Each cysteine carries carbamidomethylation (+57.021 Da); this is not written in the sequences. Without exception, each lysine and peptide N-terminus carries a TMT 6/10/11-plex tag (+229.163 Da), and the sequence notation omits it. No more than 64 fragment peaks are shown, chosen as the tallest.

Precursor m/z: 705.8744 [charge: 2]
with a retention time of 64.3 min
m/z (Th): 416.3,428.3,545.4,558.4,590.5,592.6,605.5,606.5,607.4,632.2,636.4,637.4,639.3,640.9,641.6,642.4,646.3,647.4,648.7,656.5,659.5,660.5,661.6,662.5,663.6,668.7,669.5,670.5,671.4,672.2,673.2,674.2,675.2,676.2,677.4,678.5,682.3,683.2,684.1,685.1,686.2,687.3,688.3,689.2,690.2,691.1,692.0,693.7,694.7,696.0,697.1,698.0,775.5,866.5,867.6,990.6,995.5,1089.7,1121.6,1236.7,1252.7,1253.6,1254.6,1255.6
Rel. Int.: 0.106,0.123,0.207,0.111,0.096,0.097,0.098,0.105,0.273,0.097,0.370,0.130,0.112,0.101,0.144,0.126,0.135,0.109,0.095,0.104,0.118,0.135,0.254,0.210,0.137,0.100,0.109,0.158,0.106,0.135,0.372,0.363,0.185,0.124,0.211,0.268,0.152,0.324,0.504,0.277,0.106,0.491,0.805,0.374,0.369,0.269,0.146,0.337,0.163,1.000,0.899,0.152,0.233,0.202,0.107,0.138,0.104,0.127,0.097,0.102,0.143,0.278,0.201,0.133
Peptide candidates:
1. SVETESQVFR - 90%
Mods: only the fixed ones
Precursor error: -0.8 ppm
Intensity explained: 14%
Backbone bonds with an ion: 7 of 9
Peak labels: 416.3 (b2), 545.4 (b3), 636.4 (y5), 637.4 (y5 iso1), 646.3 (b4), 775.5 (b5), 866.5 (y7), 867.6 (y7 iso1), 990.6 (b7), 995.5 (y8), 1089.7 (b8), 1236.7 (b9)

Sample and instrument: The sample derives from Synechococcus elongatus PCC 7942 = FACHB-805. Protein digestion was performed with trypsin. Which instrument and fragmentation? Orbitrap Fusion Lumos and CID. Low-resolution MS/MS; allow 0.5 m/z on fragment masses.